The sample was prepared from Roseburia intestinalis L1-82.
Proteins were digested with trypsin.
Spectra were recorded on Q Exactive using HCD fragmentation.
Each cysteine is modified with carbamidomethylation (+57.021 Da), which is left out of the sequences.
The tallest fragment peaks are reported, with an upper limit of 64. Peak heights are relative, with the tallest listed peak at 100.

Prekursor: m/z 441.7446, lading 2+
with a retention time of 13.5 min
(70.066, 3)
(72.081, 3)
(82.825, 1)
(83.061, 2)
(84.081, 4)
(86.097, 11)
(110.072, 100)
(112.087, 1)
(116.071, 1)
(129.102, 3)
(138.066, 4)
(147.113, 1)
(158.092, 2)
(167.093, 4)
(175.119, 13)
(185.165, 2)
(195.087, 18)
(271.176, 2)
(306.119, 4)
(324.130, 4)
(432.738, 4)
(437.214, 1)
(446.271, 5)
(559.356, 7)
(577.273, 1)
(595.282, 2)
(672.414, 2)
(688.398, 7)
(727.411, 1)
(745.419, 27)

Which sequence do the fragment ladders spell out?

At charge 2+, a precursor m/z of 441.7446 gives a neutral mass of 881.475 Da.

For the y series, read from the C-terminus and start from water plus a proton (19.018):
y1 175.119: +156.101 = R
y(n) 446.271: +271.152 = a gap, left open
y(n) 559.356: +113.085 = L/I
y(n) 688.398: +129.042 = E
y(n) 745.419: +57.021 = G
Gap between the last y ion and the whole peptide (MH+): 137.06 = H

Here is the b series, read from the N-terminus and starting from a proton (1.007):
b2 195.087: +194.080 = a gap, perhaps G + H
b3 324.130: +129.043 = E
b4 437.214: +113.084 = L/I
b6 595.282: +158.068 = a gap, perhaps A + S, or G + T
Difference between MH+ less water and the last b ion: 269.19 = a gap, perhaps L/I + R

Given the precursor mass, the b ion at 595.282 and the y ion at 175.119 break bonds that are 113.09 apart: L/I

What the steps support is HGEL<gap 158.068>LR; they leave the rest open. Read L as L or I.

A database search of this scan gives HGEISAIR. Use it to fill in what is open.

158.068 Da is SA, whose residues add up to 158.069.
Whole peptide: calculated 881.472 Da, measured 881.475.

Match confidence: 99%
Assignments:
  175.119 y1 +R
  446.271 y4 +SAI
  559.356 y5 +I
  688.398 y6 +E
  745.419 y7 +G
  195.087 b2 +HG
  324.130 b3 +E
  437.214 b4 +I
  595.282 b6 +SA
  158.092 y1-17
  271.176 y2-17
  727.411 y7-18
  306.119 b3-18
  577.273 b6-18
  167.093 a2
  432.738 parent-18^2
  86.097 immonium L/I
  110.072 immonium H
  112.087 immonium R-17